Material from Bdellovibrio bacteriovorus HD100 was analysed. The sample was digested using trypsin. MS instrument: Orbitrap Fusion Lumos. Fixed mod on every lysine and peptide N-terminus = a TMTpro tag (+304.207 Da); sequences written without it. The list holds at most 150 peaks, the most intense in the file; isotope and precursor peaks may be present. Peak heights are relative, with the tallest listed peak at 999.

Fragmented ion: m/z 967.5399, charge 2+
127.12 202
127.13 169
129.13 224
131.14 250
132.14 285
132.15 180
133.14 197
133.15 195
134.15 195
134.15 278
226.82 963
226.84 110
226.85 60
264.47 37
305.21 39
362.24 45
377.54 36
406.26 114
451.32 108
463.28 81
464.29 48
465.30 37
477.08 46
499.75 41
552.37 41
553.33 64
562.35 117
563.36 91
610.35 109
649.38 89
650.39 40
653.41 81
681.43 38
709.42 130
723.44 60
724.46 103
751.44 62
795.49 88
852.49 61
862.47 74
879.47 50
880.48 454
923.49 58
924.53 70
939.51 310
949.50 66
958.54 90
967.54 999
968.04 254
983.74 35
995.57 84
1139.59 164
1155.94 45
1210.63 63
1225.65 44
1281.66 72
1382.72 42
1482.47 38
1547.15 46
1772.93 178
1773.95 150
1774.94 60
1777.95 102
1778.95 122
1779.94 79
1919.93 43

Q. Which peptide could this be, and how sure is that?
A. TFGVTEAEAATTK [almost certain, 99%]

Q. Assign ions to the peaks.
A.
- tag reporter, 127.12
- tag reporter, 127.13
- tag reporter, 129.13
- tag reporter, 131.14
- tag reporter, 132.14
- tag reporter, 132.15
- tag reporter, 133.14
- tag reporter, 133.15
- tag reporter, 134.15
- tag reporter, 134.15
- whole tag, 305.21
- b1, 406.26
- y1, 451.32
- y2, 552.37
- b2, 553.33
- b3, 610.35
- y3, 653.41
- a4, 681.43
- b4, 709.42
- y4, 724.46
- y5, 795.49
- y6, 924.53
- b6, 939.51
- prec-H2O 2+, 958.54
- prec 2+, 967.54
- prec 2+ iso1, 968.04
- y7, 995.57
- b8, 1139.59
- b9, 1210.63
- y9, 1225.65
- b10, 1281.66
- b11, 1382.72